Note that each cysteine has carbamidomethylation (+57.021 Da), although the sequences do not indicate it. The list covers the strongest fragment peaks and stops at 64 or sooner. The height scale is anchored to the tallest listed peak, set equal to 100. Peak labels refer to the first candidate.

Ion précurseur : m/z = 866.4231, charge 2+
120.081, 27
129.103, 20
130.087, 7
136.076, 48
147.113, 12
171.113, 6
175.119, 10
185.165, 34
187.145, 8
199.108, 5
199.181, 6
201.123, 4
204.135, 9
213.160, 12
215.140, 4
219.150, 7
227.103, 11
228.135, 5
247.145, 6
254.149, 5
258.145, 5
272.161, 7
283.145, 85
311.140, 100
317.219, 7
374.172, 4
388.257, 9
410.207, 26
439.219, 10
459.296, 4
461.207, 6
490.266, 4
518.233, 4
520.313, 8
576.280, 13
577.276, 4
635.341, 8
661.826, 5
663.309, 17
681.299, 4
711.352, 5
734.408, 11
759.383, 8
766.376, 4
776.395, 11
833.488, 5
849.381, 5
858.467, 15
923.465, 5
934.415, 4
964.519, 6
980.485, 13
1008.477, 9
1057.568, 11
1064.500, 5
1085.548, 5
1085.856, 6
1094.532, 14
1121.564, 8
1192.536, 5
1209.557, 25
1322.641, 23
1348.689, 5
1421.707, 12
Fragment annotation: 147.113 is y1 +K, 439.219 is y3 +YE, 576.280 is y4 +H, 663.309 is y5 +S, 776.395 is y6 +L, 923.465 is y7 +F, 980.485 is y8 +G, 1094.532 is y9 +N, 1209.557 is y10 +D, 1322.641 is y11 +L, 661.826 is y11^2, 1421.707 is y12 +V, 711.352 is y12^2, 311.140 is b2 +YF, 410.207 is b3 +V, 129.103 is y1-H2O, 130.087 is y1-NH3, 258.145 is y2-H2O, 1192.536 is y10-NH3, 283.145 is a2, 185.165 is int. VL-CO, 201.123 is int. LS, 213.160 is int. VL, 219.150 is int. FV-CO, 247.145 is int. FV, 120.081 is F immonium, 136.076 is Y immonium
Leading candidate: YFVLDNGFLSHYEK
How sure: very high, 99%
PTMs: none | Calculated monoisotopic mass: 1730.8304 Da | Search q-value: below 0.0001 | Organism: Ectocarpus siliculosus | Precursor neutral mass: 1730.832 Da | Order taken from the database: Y1-F2, Y12-E13
Looks chimeric with: VATINLINQFESQQK [z=2] - 171.113 is b2, 272.161 is b3, 490.266 is y4, 766.376 is y6, 1008.477 is y8, 1121.564 is y9, 1348.689 is y11

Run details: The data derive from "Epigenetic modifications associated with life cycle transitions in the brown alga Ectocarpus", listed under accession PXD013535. The sample derives from Ectocarpus siliculosus. Recorded for this sample: strain: Ec32; material: histones from isolated nuclei; extract: acid-extracted histones, SDS-PAGE gel band, protease digest. Digestion enzyme: trypsin. Spectra from Q Exactive HF-X, fragmentation method HCD.